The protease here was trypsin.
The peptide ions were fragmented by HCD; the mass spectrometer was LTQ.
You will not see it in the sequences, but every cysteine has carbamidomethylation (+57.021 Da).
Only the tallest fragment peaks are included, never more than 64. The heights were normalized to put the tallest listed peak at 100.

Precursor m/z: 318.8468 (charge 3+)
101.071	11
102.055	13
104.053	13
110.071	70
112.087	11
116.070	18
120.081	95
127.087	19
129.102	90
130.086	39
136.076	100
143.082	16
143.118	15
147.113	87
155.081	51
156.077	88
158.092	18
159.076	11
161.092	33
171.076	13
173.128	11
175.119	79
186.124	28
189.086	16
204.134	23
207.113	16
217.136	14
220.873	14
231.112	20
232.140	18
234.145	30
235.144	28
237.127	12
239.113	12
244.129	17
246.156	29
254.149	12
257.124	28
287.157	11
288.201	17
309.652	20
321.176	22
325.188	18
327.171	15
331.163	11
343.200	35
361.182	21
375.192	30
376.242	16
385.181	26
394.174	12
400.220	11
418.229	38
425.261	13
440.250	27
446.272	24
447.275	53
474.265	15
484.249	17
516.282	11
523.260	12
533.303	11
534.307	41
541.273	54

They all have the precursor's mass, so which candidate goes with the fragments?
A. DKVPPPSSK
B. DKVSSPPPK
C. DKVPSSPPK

The answer is A. How many b and y ions does each candidate match? 8 for A, 3 for B and 4 for C.

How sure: 99%
Fragment annotation:
m/z 129.102: y1-H2O
m/z 130.086: y1-NH3
m/z 147.113: y1
m/z 161.092: y3++
m/z 234.145: y2
m/z 244.129: b2
m/z 321.176: y3
m/z 325.188: b3-H2O
m/z 343.200: b3
m/z 400.220: y4-H2O
m/z 418.229: y4
m/z 440.250: b4